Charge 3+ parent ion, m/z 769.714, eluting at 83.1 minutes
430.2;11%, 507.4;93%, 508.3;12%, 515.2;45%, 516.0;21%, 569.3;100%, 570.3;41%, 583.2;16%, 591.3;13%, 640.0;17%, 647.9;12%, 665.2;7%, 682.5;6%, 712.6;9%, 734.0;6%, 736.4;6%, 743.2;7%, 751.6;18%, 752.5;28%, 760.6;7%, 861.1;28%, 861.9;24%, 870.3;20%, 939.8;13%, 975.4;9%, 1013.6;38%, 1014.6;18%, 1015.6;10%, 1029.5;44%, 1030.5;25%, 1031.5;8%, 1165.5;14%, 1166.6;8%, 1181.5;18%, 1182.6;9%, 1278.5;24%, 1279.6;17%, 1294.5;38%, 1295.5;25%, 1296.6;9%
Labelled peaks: {"569.3": "y5+", "507.4": "y9++", "570.3": "y5+ isotope", "1013.6": "y9+", "1294.5": "b13+", "861.1": "b17-H2O++", "1295.5": "b13+ isotope", "870.3": "b17++", "1014.6": "y9+ isotope", "1181.5": "b12+", "591.3": "b12++", "939.8": "y17++", "647.9": "b13++", "430.2": "b5+", "1182.6": "b12+ isotope", "975.4": "y18++", "760.6": "b15-H2O++", "665.2": "y6-NH3+", "682.5": "y6+"}
Peptide call: GTEAAGAM(diox)FLEAIPM(ox)SIPPEVK, 0.35
Measured neutral mass: 2306.120 Da

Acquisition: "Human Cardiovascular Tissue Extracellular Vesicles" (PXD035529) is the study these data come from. The study characterises the proteome of tissue-entrapped extracellular vesicles from human cardiovascular tissues to understand their role in vascular and valvular calcification. Vesicles were isolated from carotid arteries (endarterectomy tissue) and aortic valves, both normal and diseased, by enzymatic digestion, serial ultracentrifugation and density-gradient separation. Recorded for this sample: organism: Homo sapiens; material: carotid artery tissue extracellular vesicles. The proteins were cleaved with trypsin. Acquired on Orbitrap Fusion Lumos with CID. Fragment m/z values are accurate only to about 0.5.